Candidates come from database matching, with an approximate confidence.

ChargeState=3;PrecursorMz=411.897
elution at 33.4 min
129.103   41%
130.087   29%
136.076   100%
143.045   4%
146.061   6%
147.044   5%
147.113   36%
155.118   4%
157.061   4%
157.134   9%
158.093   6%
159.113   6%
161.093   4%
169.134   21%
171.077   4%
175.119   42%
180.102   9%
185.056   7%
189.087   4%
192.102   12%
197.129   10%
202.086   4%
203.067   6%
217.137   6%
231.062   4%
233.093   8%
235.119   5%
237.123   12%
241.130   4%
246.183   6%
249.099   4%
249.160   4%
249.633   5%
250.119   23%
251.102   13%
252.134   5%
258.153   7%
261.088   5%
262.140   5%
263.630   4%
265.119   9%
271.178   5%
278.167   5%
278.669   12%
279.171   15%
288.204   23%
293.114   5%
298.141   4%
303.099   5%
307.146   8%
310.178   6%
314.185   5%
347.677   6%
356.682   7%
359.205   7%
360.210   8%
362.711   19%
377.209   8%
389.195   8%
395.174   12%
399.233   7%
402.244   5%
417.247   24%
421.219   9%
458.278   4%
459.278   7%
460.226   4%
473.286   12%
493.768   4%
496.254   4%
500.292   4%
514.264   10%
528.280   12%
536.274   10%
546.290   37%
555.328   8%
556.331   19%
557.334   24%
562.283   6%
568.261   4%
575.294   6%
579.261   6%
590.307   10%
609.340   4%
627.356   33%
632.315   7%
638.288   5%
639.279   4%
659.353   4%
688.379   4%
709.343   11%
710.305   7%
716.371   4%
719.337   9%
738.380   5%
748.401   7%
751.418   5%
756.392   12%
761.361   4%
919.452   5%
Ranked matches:
* HPPGHSVIYVK	99%
PTMs: none
Elemental formula: C58H88N16O14
Taxon: Bombyx mori
Order taken from the database: H1-P2, P3-G4, I8-Y9
Annotation:
ion	m/z
imm(Y)	136.08
y1-H2O	129.10
y1	147.11
y1-NH3	130.09
b6²⁺	307.15
b4	389.20
b7²⁺	356.68
int PPGHSV	575.29
y2	246.18
b7-H2O²⁺	347.68
b2	235.12
int PPG	252.13
b6-H2O²⁺	298.14
y9²⁺	500.29
b5²⁺	263.63

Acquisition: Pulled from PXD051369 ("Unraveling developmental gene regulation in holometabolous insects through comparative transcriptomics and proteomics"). Sample origin: Bombyx mori. Cryo-milled whole animals lysed in LDS/DTT, short NuPAGE gel run, in-gel trypsin digestion, C18 StageTips; 50 cm C18 nanoLC, Orbitrap Exploris 480, positive mode, top-20 DDA; MaxQuant LFQ. Digestion of the proteins employed trypsin. The fragmentation method was HCD, and the measurements were made on Orbitrap Exploris 480.